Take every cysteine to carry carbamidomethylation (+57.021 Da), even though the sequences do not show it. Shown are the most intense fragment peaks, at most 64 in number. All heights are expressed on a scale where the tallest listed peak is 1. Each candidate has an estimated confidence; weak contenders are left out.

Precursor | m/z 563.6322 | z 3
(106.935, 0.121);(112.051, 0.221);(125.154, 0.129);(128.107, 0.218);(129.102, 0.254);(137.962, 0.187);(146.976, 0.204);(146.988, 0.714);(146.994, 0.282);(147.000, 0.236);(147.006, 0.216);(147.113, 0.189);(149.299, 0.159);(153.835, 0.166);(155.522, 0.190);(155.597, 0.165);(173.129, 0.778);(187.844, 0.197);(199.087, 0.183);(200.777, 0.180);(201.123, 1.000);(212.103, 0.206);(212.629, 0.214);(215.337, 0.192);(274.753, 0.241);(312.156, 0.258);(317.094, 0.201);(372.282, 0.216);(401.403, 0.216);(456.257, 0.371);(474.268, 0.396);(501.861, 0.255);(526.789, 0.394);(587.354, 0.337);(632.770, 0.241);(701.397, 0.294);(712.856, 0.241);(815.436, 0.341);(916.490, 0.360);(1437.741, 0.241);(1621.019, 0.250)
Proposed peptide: VTELTTQTNNLQQAK
Reliability: 0.99
Modifications: none
Molecular formula: C70H121N21O27
Intensity explained: 40%
Marked peaks: 129.102: y1-H2O; 147.113: y1; 173.129: a2; 201.123: b2; 312.156: b3-H2O; 456.257: y4-H2O; 474.268: y4; 587.354: y5; 701.397: y6; 815.436: y7; 916.490: y8

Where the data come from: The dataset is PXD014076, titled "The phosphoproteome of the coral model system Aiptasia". Sample organism: Exaiptasia diaphana. Sample conditions: material: whole anemones; extract: TiO2 phosphopeptide enrichment after high pH fractionation. Digestion enzyme: trypsin. Where isotope peaks gave a fragment's charge, it was converted to its singly charged m/z.